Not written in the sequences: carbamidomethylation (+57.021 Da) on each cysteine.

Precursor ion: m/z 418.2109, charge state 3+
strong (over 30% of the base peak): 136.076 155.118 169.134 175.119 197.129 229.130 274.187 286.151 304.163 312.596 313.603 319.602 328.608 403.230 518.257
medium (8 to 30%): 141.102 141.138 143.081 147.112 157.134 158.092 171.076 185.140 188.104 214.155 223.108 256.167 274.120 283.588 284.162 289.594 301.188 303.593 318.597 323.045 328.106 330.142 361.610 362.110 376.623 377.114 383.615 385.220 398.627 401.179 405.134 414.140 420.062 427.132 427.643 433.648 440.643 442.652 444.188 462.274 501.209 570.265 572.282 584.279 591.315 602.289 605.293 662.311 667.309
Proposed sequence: KIYGEGSDEVR
Posterior probability: 99%
Elemental formula: C53H85N15O20
Error: +1.1 ppm
Bond coverage: 7 of 10
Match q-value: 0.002
Protein's organism: Bombyx mori
Observed mass: 1251.611 Da
Labelled peaks:
m/z 175.119: y1
m/z 274.187: y2
m/z 403.230: y3
m/z 518.257: y4
m/z 605.293: y5
m/z 662.311: y6
m/z 462.274: b4
m/z 591.315: b5
m/z 158.092: y1-NH3
m/z 385.220: y3-H2O
m/z 136.076: Imm-Y

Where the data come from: Organism(s): Bombyx mori. Sample conditions: material: whole animal; time: egg, freshly laid (white); stage: egg. The protease here was trypsin. Measured on Orbitrap Exploris 480 (HCD).